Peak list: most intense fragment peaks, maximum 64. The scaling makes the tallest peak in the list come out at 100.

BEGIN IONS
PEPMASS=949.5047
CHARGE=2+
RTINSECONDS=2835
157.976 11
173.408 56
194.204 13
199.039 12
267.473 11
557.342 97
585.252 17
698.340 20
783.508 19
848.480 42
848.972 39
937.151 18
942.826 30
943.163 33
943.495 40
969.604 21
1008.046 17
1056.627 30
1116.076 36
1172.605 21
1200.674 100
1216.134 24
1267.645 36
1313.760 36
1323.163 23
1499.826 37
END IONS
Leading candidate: SDPVGEIGSSWLIPVVSR
Confidence: 90%
Mods: none
Formula: C85H136N22O27
Theoretical neutral mass: 1896.9945 Da
Mass error: +0.2 ppm
Backbone bonds with an ion: 8 of 17
Interpreted peaks: 557.342 y5 | 585.252 b6 | 698.340 b7 | 783.508 y7 | 848.480 y16++ | 969.604 y8 | 1056.627 y9 | 1200.674 y11 | 1313.760 y12 | 1499.826 y14

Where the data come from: The biological material was derived from Ferrimicrobium acidiphilum DSM 19497. Recorded for this sample: strain: DSM 19497; material: cells. Protease used: trypsin. Fragmentation by HCD; spectra measured on Orbitrap Fusion.